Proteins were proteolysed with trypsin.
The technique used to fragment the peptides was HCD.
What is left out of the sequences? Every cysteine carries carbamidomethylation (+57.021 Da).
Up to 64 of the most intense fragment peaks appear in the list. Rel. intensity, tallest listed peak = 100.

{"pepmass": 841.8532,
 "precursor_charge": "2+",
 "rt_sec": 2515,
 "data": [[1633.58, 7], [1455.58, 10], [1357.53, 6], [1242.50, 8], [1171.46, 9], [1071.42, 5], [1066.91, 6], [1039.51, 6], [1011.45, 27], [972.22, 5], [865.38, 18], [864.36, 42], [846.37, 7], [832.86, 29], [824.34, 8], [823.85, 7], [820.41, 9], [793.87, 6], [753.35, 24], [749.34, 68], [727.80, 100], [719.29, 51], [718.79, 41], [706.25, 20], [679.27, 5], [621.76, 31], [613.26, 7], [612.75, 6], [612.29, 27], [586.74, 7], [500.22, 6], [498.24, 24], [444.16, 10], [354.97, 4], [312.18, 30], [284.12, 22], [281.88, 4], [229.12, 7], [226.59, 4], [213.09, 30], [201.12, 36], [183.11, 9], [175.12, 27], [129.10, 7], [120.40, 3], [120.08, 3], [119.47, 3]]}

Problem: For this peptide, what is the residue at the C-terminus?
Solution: That is arginine (R).

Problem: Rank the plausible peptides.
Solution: EVPDACFN[+0.9840]HNGEHR - high, 99%

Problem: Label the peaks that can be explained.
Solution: imm. F (120.08); y1 (175.12); a2 (201.12); internal PD (213.09); b2 (229.12); internal PDA (284.12); y2 (312.18); internal PDAC (444.16); y4 (498.24); y5 (612.29); y10-H2O²⁺ (612.75); y10-H2O²⁺ M+1 (613.26); b11²⁺ (621.76); y11²⁺ (679.27); internal PDACFN[+0.9840] (706.25); y12-H2O²⁺ (718.79); y12-NH3²⁺ (719.29); y12²⁺ (727.80); y6 (749.34); precursor-H2O²⁺ (832.86); y7-H2O (846.37); y7 (864.36); y8 (1011.45); b9 (1071.42); y9 (1171.46); b11 (1242.50); y11 (1357.53)

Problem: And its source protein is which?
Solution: Thrombospondin-1 (THBS1, P07996), residues 594 to 607.

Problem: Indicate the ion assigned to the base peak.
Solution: For m/z 727.80, the assignment is y12²⁺: the last 12 residues (PDACFNHNGEHR), charge 2+.

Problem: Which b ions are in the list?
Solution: b2, b9 and b11.